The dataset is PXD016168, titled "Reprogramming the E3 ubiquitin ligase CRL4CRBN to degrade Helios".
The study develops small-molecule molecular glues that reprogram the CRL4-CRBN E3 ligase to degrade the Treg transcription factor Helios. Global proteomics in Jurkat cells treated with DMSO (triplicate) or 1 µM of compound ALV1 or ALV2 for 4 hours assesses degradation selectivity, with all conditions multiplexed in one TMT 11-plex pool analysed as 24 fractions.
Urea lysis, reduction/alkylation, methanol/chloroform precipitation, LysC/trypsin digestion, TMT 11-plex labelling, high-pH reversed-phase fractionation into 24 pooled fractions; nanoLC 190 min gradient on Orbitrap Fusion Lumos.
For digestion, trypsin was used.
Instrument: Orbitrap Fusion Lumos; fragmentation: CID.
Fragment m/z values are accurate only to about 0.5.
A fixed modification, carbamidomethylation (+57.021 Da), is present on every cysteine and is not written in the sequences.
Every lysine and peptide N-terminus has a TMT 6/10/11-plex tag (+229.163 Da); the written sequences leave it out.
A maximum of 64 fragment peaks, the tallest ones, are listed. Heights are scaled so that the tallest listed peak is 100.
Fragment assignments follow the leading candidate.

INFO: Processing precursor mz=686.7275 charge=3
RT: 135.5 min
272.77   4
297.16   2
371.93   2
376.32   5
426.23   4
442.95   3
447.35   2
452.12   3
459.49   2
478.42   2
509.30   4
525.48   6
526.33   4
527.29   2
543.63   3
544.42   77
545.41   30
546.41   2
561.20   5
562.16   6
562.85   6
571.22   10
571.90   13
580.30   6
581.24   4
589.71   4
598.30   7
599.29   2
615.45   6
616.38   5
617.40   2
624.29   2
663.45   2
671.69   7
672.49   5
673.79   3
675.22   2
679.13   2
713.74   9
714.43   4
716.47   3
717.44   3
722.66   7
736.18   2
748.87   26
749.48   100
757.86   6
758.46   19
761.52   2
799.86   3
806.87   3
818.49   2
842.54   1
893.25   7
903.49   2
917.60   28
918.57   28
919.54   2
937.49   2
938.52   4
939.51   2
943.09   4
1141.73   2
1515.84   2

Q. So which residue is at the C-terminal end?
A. Lysine (K).

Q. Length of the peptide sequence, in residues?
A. Its length is 16 residues.

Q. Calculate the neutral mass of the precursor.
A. The expression (m/z − 1.00728) × 3 evaluates to 2057.161 Da.

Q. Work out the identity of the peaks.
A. 376.32: y1, 447.35: y2, 544.42: y3, 272.77: y3^2, 615.45: y4, 716.47: y5, 1141.73: y9, 571.22: y9^2, 761.52: b5, 818.49: b6, 917.60: b7, 722.66: b12^2, 713.74: b12-H2O^2, 748.87: b13-H2O^2, 545.41: y3 isotope

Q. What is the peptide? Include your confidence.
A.
- LSSMLGVPAQETAPAK - 99%

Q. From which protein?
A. Thiamine-triphosphatase (THTPA, Q9BU02), residues 178 to 193.

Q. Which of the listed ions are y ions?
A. y1, y2, y3, y4, y5 and y9.

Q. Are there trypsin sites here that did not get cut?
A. No, none.

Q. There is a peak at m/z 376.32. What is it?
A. The peak at m/z 376.32 comes from y1, that is, the last residue (K), charge 1+.